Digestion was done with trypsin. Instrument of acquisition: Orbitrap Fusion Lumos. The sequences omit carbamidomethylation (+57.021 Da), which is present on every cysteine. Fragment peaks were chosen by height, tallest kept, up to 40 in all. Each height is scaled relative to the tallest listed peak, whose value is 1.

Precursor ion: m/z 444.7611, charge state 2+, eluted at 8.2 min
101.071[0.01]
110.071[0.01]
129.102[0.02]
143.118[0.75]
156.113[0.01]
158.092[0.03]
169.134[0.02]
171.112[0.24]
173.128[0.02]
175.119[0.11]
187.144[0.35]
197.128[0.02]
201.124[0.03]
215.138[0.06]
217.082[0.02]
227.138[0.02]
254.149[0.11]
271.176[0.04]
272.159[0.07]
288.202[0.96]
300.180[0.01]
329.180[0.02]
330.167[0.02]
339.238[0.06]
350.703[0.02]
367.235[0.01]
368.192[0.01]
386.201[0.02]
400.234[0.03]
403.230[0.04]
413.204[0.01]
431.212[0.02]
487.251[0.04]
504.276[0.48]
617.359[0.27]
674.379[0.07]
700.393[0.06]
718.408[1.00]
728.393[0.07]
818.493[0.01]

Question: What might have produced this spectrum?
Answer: {"AVTITDLR": 0.99}

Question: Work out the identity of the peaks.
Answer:
m/z 175.119: y_1 +R
m/z 288.202: y_2 +L
m/z 403.230: y_3 +D
m/z 504.276: y_4 +T
m/z 617.359: y_5 +I
m/z 718.408: y_6 +T
m/z 171.112: b_2 +AV
m/z 272.159: b_3 +T
m/z 158.092: y_1-NH3
m/z 271.176: y_2-NH3
m/z 386.201: y_3-NH3
m/z 487.251: y_4-NH3
m/z 300.180: y_5-H2O^2
m/z 700.393: y_6-H2O
m/z 350.703: y_6-H2O^2
m/z 400.234: y_7-H2O^2
m/z 254.149: b_3-H2O
m/z 367.235: b_4-H2O
m/z 143.118: a_2
m/z 173.128: int VT-CO
m/z 187.144: int TI-CO
m/z 197.128: int TI-H2O
m/z 201.124: int VT
m/z 215.138: int TI
m/z 217.082: int TD
m/z 330.167: int ITD
m/z 431.212: int TITD

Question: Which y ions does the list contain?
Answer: y1, y2, y3, y4, y5 and y6.

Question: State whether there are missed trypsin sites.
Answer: None present.